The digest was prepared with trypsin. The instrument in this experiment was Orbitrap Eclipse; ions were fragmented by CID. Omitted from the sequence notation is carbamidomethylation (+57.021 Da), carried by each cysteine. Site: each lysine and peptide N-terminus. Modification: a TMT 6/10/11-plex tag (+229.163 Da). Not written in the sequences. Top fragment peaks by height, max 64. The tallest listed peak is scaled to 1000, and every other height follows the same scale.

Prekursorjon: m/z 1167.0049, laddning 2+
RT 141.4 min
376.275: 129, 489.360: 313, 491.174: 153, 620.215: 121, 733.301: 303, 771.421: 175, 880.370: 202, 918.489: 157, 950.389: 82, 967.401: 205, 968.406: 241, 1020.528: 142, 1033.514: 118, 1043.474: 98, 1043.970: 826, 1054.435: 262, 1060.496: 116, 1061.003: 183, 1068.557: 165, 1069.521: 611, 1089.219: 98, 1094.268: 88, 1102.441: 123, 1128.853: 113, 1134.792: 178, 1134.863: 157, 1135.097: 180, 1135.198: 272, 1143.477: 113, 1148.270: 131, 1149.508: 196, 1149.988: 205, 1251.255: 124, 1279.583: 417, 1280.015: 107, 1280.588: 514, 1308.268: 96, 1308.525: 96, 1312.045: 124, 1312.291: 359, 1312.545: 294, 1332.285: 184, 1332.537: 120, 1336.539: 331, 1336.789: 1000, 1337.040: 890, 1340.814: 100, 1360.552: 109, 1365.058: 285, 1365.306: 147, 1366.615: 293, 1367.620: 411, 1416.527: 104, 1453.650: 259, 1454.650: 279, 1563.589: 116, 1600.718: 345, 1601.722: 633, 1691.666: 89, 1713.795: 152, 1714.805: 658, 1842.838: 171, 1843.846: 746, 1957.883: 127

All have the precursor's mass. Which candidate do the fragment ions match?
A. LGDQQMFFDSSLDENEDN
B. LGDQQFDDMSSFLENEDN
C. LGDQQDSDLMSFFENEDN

Option B.

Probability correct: 0.99
Fragment assignments: 491.174 [y4], 620.215 [y5], 733.301 [y6], 771.421 [b5], 880.370 [y7], 918.489 [b6], 967.401 [y8], 968.406 [y8 isotope], 1033.514 [b7], 1054.435 [y9], 1279.583 [b9], 1280.588 [b9 isotope], 1366.615 [b10], 1367.620 [b10 isotope], 1453.650 [b11], 1454.650 [b11 isotope], 1600.718 [b12], 1601.722 [b12 isotope], 1713.795 [b13], 1842.838 [b14]